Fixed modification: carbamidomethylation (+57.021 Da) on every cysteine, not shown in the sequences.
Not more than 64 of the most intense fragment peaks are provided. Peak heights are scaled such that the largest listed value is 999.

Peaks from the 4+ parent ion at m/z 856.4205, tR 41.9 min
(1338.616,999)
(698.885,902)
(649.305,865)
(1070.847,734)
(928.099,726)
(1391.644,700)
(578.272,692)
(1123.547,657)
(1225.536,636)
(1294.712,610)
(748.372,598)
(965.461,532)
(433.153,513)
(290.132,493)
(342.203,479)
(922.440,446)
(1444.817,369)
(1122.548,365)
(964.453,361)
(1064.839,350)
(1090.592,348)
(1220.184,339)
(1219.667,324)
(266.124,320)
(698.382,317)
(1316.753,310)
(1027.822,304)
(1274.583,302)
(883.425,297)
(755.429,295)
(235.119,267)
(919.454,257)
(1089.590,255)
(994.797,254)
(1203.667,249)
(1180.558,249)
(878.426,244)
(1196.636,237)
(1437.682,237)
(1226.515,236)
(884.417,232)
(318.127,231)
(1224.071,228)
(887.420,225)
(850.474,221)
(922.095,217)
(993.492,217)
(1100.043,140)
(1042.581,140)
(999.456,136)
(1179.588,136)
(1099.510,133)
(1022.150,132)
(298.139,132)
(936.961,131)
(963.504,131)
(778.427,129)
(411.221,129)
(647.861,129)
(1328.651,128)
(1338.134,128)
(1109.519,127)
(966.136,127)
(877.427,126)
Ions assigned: y5 = 578.27, y6 +A = 649.31, y7 +V = 748.37, y8 +E = 877.43, y9 +S = 964.45, y11 +CT = 1225.54, y12 +L = 1338.62, y13 +V = 1437.68, y20++ = 1180.56, y21++ +S = 1224.07, y22++ +T = 1274.58, y24++ +PH = 1391.64, y24+++ = 928.10, y26+++ +SL = 994.80, y27+++ +V = 1027.82, y28+++ +E = 1070.85, b3 +VIE = 342.20, b17++ = 993.49, b20++ +VLC = 1179.59, b23++ +TSE = 1338.13, internal PH = 235.12
ID: VIEVSLPHTSYSIVCYHVLCTSEVASNMAR
Match confidence: 99%
Could also be: none
Modifications: only the fixed ones; Molecular formula: C148H236N40O47S3; Precursor error: +1.8 ppm; Share of listed intensity explained: 43%; Bonds covered: 16 of 29; Protein match: Glutamyl-tRNA(Gln) amidotransferase subunit A, mitochondrial (QRSL1, Q9H0R6); Position in protein: 312-341; Taxon: Homo sapiens; Precursor neutral mass: 3421.653 Da

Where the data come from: Organism(s): Homo sapiens. MS2 fragmentation method: HCD.